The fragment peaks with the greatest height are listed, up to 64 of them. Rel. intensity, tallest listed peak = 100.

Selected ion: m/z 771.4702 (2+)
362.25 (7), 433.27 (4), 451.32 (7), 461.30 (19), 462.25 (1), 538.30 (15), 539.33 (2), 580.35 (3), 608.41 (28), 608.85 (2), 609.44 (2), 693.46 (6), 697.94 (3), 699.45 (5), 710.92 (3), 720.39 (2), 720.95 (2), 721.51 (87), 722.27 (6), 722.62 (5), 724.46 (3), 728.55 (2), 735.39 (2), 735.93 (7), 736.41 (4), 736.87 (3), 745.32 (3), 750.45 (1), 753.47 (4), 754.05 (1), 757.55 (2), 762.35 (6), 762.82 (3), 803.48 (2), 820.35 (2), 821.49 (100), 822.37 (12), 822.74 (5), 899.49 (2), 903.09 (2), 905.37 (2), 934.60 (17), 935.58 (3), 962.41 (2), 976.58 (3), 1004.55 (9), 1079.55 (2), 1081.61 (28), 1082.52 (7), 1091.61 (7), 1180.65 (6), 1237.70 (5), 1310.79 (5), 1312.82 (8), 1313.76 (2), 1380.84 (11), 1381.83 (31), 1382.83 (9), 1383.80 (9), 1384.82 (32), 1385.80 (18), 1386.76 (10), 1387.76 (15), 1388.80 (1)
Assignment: [+304.2071]-GVFLPWSK[+304.2071]
P(correct): 99%
Mods: a TMTpro tag on the N-terminus and a TMTpro tag on K8
Precursor mass error: -0.3 ppm
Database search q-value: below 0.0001
From protein: 2OG-Fe dioxygenase family protein (KY5_4561, A0A291QD02)
Neutral mass: 1540.926 Da
Order not shown by the fragments: none
Ions assigned: b1 = 362.25 | y1 = 451.32 | b2 = 461.30 | b2 isotope = 462.25 | y2 = 538.30 | y2 isotope = 539.33 | a3 = 580.35 | b3 = 608.41 | a4 = 693.46 | b4 = 721.51 | y3 = 724.46 | y4-H2O = 803.48 | y4 = 821.49 | y4 isotope = 822.37 | y5 = 934.60 | y5 isotope = 935.58 | a6 = 976.58 | b6 = 1004.55 | y6 = 1081.61 | y6 isotope = 1082.52 | b7 = 1091.61 | y7 = 1180.65

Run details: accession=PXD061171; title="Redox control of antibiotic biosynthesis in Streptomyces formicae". The sample was prepared from Streptomyces formicae. The sample: material: whole-cell biomass; medium: SFM agar; time: 5 days growth. Digestion of the proteins employed trypsin. Instrument: Orbitrap Eclipse, CID. Expect fragment mass errors of up to 0.5 m/z.